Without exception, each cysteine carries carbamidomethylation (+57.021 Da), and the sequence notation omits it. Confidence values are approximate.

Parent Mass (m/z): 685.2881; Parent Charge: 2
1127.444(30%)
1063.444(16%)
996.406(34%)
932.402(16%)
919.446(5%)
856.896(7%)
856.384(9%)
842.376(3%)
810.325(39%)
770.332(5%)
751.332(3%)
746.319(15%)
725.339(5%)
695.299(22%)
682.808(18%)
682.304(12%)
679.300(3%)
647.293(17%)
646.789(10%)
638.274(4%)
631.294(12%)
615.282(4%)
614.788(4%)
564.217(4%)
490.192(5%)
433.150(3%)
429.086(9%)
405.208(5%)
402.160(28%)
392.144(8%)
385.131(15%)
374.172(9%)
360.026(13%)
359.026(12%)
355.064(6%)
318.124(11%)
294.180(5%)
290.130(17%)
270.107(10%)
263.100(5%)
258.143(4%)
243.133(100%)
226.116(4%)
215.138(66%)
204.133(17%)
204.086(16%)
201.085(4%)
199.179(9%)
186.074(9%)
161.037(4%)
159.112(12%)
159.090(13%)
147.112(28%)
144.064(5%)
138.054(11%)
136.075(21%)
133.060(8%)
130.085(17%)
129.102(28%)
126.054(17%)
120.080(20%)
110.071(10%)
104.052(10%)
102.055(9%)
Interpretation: IEMWDSM[Oxidation]QEGK (prob. 0.99)
Formula: C57H88N14O21S2
Mass error: -5.4 ppm
Bonds covered: 6 of 10
Protein match: Selenoprotein S (SELENOS, Q9BQE4)
Precursor neutral mass: 1368.562 Da
Residues whose order the peaks leave open: I1-E2, S6-E9
Ion assignments: 102.055: immonium E, 104.052: immonium M, 129.102: y1-18, 130.085: y1-17, 147.112: y1, 159.090: immonium W, 204.133: y2, 215.138: a2, 243.133: b2, 290.130: int(MW-28), 318.124: int(MW), 374.172: b3, 433.150: int(MWD), 490.192: y8-17^2, 695.299: y6, 810.325: y7, 932.402: y8-64, 996.406: y8, 1063.444: y9-64, 1127.444: y9

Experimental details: The analysed material came from Homo sapiens. Digestion protease: trypsin. These are HCD spectra.